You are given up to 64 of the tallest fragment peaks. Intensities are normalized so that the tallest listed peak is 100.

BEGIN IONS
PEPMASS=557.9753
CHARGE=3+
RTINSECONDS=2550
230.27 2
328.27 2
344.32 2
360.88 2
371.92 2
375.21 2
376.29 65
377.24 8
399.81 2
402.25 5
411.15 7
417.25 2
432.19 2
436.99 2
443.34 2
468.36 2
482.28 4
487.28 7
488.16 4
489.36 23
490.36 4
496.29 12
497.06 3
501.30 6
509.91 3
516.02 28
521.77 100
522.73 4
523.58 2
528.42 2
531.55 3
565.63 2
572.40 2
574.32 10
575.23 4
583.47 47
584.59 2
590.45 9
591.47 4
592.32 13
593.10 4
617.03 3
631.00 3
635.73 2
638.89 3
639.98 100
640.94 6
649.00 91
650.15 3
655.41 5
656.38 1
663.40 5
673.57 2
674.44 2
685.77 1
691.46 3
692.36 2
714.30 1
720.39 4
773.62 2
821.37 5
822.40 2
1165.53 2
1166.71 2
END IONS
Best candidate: (tmt)-YGAAAGTC(cam)TTLK(tmt) 99%
Modifications: a TMT 6/10/11-plex tag on the N-terminus, carbamidomethylation on C8 and a TMT 6/10/11-plex tag on K12; Formula: C67[13C]8H124N16[15N]2O22S; Calculated mass: 1670.9067 Da; Bond coverage: 7 of 11; Protein match: Uncharacterized protein (PECAL_5P24030, A0A8J2SX54); Species: Pelagomonas calceolata; Stretches of unproven order: Y1-A5
Assignments: y1 = 376.29, y2 = 489.36, y3 = 590.45, y4 = 691.46, b5 = 663.40, b6 = 720.39, b6(2+) = 360.88, b7 = 821.37, b7(2+) = 411.15, b11(2+) = 649.00, y7-18(2+) = 496.29, b4-18 = 574.32, b7-18(2+) = 402.25, b8-18(2+) = 482.28, b10-18 = 1165.53, b10-18(2+) = 583.47, b11-18(2+) = 639.98, b4 or b10(2+) = 592.32, y1+i = 377.24, y2+i = 490.36, b4-18+i = 575.23, y3+i = 591.47, y4+i = 692.36, b7+i = 822.40, b10-18+i = 1166.71

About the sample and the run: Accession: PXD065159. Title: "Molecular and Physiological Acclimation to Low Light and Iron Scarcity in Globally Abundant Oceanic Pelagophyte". Origin (species): Pelagomonas calceolata. Recorded for this sample: strain: CCMP1756; material: cells; medium: Aquil synthetic seawater; mixed conditions: iron replete, deplete and resupply at high and low light, day and night, plus pooled reference; fraction: 3. The protein sample was treated with trypsin for digestion. Spectra were recorded on LTQ Orbitrap Velos using CID fragmentation. The fragment scans are low resolution (about ±0.5 m/z).